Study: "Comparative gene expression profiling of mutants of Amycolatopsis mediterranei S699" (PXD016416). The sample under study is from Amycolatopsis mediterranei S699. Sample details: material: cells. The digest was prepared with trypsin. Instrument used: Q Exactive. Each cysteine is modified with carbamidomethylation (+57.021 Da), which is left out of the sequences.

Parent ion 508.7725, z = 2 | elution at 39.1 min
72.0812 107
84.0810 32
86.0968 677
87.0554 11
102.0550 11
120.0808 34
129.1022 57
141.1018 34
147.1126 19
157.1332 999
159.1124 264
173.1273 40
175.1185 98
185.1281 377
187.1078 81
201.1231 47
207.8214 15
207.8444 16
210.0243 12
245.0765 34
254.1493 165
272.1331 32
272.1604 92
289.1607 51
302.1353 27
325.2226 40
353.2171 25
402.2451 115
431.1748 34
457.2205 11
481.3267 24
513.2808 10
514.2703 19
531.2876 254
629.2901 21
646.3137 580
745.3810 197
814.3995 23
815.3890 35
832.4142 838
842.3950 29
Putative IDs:
1. ALSVDEINR, 99%
PTMs: none
Monoisotopic mass: 1015.5298 Da
Share of listed intensity explained: 94%
Backbone bonds with an ion: 7 of 8
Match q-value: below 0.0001
Source protein: Large ribosomal subunit protein uL10 (rplJ, A0A9R0U627)
Location: 114-122
Neutral mass: 1015.530 Da
Residues whose order the peaks leave open: A1-L2
Labelled peaks:
- imm V, 72.0812
- imm L/I, 86.0968
- imm N, 87.0554
- imm E, 102.0550
- a2, 157.1332
- int(SV-CO), 159.1124
- int(LS-CO), 173.1273
- y1, 175.1185
- b2, 185.1281
- int(SV), 187.1078
- int(LS), 201.1231
- int(DE), 245.0765
- b3-H2O, 254.1493
- y2-NH3, 272.1331
- b3, 272.1604
- y2, 289.1607
- int(SVD), 302.1353
- b4-H2O, 353.2171
- y3, 402.2451
- int(SVDE), 431.1748
- y4-H2O, 513.2808
- y4, 531.2876
- y5-NH3, 629.2901
- y5, 646.3137
- y6, 745.3810
- y7-H2O, 814.3995
- y7-NH3, 815.3890
- y7, 832.4142